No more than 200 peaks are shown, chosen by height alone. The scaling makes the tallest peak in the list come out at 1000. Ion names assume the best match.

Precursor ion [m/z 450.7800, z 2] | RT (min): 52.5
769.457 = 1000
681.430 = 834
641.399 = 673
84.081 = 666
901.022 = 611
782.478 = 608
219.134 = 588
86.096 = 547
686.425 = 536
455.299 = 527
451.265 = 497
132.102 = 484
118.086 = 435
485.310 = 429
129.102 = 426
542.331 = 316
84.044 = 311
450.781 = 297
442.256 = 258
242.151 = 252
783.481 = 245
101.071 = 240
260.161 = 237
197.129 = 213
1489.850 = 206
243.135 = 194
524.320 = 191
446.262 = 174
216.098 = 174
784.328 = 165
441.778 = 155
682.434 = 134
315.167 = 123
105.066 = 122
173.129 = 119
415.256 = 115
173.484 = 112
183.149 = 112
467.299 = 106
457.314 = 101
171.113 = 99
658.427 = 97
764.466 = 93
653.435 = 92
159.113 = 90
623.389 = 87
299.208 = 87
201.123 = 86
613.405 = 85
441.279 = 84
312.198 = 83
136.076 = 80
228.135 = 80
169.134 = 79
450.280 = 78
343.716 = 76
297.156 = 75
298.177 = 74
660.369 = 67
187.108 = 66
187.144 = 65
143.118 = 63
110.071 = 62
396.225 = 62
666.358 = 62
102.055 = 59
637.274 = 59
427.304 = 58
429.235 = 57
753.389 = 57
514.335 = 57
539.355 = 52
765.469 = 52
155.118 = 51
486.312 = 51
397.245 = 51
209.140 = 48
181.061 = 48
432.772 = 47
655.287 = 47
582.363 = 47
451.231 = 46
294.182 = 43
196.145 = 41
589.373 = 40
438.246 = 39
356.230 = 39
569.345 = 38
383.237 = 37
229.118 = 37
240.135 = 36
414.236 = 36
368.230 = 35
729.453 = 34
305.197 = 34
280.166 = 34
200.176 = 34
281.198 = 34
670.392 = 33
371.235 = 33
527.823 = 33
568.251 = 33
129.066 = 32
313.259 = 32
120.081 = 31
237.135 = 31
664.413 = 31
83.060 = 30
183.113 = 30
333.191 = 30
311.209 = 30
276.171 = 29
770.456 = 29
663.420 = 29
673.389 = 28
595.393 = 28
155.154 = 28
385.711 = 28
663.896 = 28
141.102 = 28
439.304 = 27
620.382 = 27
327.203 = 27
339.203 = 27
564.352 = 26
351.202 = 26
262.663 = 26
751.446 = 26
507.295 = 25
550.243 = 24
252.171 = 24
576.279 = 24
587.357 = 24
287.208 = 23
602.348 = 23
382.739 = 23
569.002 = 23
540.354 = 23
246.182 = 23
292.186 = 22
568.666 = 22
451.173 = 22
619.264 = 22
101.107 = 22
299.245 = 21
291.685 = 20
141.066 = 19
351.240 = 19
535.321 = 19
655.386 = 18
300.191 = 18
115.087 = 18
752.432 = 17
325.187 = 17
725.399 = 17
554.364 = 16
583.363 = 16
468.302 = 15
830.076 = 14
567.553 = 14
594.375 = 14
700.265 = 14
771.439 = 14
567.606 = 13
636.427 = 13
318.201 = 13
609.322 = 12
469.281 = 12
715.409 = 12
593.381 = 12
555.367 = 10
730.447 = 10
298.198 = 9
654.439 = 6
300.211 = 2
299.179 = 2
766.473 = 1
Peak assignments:
132.102,y1
260.161,y2
446.262,y4
602.348,y6
673.389,y7
299.208,b3
356.230,b4
455.299,b5
542.331,b6
641.399,b7
769.457,b8
242.151,y2-H2O
243.135,y2-NH3
429.235,y4-NH3
281.198,b3-H2O
339.203,b4-NH3
524.320,b6-H2O
262.663,b6-H2O++
623.389,b7-H2O
312.198,b7-H2O++
751.446,b8-H2O
752.432,b8-NH3
101.107,a1
200.176,a2
427.304,a5
514.335,a6
613.405,a7
441.778,prec-H2O++
450.781,prec++
228.135,VAG internal
297.156,SVQ-H2O internal
315.167,SVQ internal
327.203,VAGV internal
414.236,VSVQ internal
84.044,imm Q-NH3
84.081,imm K-NH3
86.096,imm L/I
101.071,imm Q
300.211,b3 M+1
770.456,b8 M+1
Leading candidate: KVAGVSVQL (confidence 99%)
Modifications: none | Chemical formula: C40H73N11O12 | Precursor mass error: +1.6 ppm | Intensity explained: 40% | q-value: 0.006 | From protein: T-box transcription factor TBX1 (TBX1, O43435) | Protein positions: 106-114 | Protein's organism: Homo sapiens | Stretches of unproven order: K1-V2

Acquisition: Organism of origin: Homo sapiens. Experimental condition: run type: fraction series; strain: SK-N-MC expressing HLA-A*02:01; material: cells; health: Ewing sarcoma; treatment: untreated; extract: HLA class I peptides (bb7.2 immunoprecipitation); fraction: 9. Proteolytic digestion was not part of the sample preparation. Note that the instrument was Orbitrap Fusion.